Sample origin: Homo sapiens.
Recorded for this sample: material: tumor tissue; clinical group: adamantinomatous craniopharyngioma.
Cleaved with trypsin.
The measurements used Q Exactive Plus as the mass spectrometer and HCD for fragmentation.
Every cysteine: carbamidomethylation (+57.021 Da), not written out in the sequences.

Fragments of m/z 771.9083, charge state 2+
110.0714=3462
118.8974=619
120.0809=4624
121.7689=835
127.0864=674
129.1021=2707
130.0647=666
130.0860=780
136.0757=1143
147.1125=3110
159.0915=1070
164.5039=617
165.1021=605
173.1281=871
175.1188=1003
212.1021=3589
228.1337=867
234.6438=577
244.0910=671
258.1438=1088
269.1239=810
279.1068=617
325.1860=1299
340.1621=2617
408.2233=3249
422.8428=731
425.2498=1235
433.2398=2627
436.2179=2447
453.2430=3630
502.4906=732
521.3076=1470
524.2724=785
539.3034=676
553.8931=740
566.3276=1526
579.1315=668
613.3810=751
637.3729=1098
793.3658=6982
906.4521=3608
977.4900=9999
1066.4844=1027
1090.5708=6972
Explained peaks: 129.1021: y1-H2O; 130.0860: y1-NH3; 147.1125: y1; 212.1021: PN internal; 228.1337: NL internal; 258.1438: y2-NH3; 269.1239: GPN internal; 325.1860: PNL internal; 340.1621: b4; 425.2498: a5; 433.2398: y4; 436.2179: b5-NH3; 453.2430: b5; 566.3276: b6; 637.3729: b7; 793.3658: y8; 906.4521: y9; 977.4900: y10; 1090.5708: y11
Interpretation: AGPNLIAIGSSESAQK
Confidence: 90%
PTMs: none; Elemental formula: C65H111N19O24; Monoisotopic mass: 1541.8049 Da; Matched intensity: 66%; Backbone bonds with an ion: 7 of 15; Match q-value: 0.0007; From protein: N(G),N(G)-dimethylarginine dimethylaminohydrolase 1 (DDAH1, O94760); Residues: 181-196; Taxon: Homo sapiens; Order not shown by the fragments: A1-N4, G9-E12, S13-Q15